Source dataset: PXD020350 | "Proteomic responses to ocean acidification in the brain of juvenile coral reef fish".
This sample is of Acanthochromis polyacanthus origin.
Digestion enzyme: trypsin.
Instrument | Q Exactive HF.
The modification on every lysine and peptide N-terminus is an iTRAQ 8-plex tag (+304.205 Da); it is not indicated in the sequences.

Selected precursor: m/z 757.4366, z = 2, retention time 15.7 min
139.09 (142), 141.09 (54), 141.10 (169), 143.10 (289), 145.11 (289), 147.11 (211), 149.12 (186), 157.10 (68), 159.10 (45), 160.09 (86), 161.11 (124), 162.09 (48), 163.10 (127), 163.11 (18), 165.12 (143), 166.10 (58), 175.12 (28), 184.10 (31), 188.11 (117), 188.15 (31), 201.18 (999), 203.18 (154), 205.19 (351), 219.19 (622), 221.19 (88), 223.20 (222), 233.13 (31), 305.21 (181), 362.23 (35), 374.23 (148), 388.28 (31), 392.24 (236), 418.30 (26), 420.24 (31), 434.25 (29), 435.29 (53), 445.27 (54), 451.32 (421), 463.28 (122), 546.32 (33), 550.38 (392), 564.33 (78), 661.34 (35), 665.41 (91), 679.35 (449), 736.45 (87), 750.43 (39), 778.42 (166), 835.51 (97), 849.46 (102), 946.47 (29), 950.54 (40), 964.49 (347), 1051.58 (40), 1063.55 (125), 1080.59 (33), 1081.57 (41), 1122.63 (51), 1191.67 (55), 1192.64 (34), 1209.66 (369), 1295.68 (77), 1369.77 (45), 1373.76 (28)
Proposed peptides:
1. SATDVADVK (confidence 0.99)
Error: -1.5 ppm | Backbone bonds with an ion: 8 of 8 | Source protein: Microtubule-associated protein 1Aa (A0A3Q1ES06) | Species: Acanthochromis polyacanthus | Order not shown by the fragments: none
Ions assigned: 679.35 [b4] | 451.32 [y1] | 550.38 [y2] | 964.49 [b7] | 392.24 [b1] | 305.21 [whole tag] | 778.42 [b5] | 1063.55 [b8] | 463.28 [b2] | 849.46 [b6] | 835.51 [y5] | 665.41 [y3] | 736.45 [y4] | 564.33 [b3] | 445.27 [b2-H2O] | 435.29 [a2] | 1122.63 [y8] | 1051.58 [y7] | 950.54 [y6] | 750.43 [a5] | 661.34 [b4-H2O] | 546.32 [b3-H2O] | 946.47 [b7-H2O]